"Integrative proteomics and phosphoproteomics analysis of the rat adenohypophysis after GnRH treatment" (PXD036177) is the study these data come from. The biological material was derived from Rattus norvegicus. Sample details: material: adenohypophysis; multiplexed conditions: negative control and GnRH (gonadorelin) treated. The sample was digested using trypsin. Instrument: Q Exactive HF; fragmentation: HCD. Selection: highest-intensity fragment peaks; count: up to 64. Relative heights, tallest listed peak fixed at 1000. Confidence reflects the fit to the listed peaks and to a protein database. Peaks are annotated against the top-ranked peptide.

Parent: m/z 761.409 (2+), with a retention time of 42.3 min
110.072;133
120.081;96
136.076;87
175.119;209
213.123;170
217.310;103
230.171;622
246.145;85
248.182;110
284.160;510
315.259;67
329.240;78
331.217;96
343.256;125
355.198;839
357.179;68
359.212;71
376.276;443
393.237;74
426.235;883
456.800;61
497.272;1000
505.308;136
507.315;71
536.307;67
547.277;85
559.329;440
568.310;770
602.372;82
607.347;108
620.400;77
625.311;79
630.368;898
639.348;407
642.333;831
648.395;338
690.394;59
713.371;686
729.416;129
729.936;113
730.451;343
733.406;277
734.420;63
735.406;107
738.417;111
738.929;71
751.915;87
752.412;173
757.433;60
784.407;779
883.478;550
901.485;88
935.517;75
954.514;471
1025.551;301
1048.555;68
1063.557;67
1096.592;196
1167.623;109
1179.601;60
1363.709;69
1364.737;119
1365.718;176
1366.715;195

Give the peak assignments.
175.119 -> y1+, 213.123 -> b2+, 284.160 -> b3+, 355.198 -> b4+, 426.235 -> b5+, 497.272 -> b6+, 568.310 -> b7+, 625.311 -> y8-NH3+, 639.348 -> b8+, 642.333 -> y8+, 713.371 -> y9+, 738.417 -> b9+, 752.412 -> prec-H2O++, 784.407 -> y10+, 883.478 -> y11+, 954.514 -> y12+, 1025.551 -> y13+, 1096.592 -> y14+, 1167.623 -> y15+

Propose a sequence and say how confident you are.
1. [Acetyl]-AVAAAAAAVAAPAGGGGAR (almost certain)

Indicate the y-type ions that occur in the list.
y1, y8, y9, y10, y11, y12, y13, y14 and y15.

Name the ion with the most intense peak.
m/z 497.272 corresponds to b6+, i.e. the first 6 residues (AVAAAA), charge 1+.